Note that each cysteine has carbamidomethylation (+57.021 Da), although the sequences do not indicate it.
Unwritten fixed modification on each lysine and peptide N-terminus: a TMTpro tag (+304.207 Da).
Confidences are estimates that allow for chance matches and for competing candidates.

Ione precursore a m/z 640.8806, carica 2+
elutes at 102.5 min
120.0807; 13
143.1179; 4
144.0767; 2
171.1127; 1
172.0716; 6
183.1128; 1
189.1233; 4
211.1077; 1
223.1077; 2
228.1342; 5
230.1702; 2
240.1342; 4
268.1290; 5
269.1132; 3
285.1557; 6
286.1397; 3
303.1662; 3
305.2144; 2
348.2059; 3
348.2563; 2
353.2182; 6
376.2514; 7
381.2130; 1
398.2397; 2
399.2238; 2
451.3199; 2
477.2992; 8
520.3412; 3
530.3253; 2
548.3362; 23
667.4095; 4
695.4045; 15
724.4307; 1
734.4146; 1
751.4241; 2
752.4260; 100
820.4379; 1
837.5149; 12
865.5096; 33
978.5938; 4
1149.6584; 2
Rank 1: ATAFGILNGL
Match probability: 0.99
Modifications: only the fixed ones
Monoisotopic mass: 1279.7461 Da
Explained intensity: 88%
Bonds covered: 9 of 9
Source protein: Synaptic vesicle glycoprotein 2B (Sv2b, Q63564)
Location: 624-633
Organism: Rattus norvegicus
Specificity: one end was not made by the enzyme
Order taken from the database: none
What each peak is: 120.0807: imm F, 144.0767: int(NG-CO), 171.1127: y(2)-H2O, 172.0716: int(NG), 189.1233: y(2), 228.1342: int(LN), 285.1557: y(3)-H2O, 286.1397: y(3)-NH3, 303.1662: y(3), 305.2144: intact tag, 348.2563: a(1), 376.2514: b(1), 398.2397: y(4)-H2O, 399.2238: y(4)-NH3, 477.2992: b(2), 520.3412: a(3), 530.3253: b(3)-H2O, 548.3362: b(3), 667.4095: a(4), 695.4045: b(4), 724.4307: a(5), 734.4146: b(5)-H2O, 752.4260: b(5), 837.5149: a(6), 865.5096: b(6), 978.5938: b(7), 1149.6584: b(9)

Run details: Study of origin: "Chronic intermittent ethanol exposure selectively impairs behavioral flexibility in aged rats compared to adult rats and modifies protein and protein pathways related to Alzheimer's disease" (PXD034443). The origin of the sample is Rattus norvegicus. Conditions of this sample: material: hippocampus; time: young adult (8 weeks old at start); tmt mix: ethanol gavage and water gavage rats; fraction: 15. Enzyme used for proteolysis: trypsin. Acquisition was done on Q Exactive HF.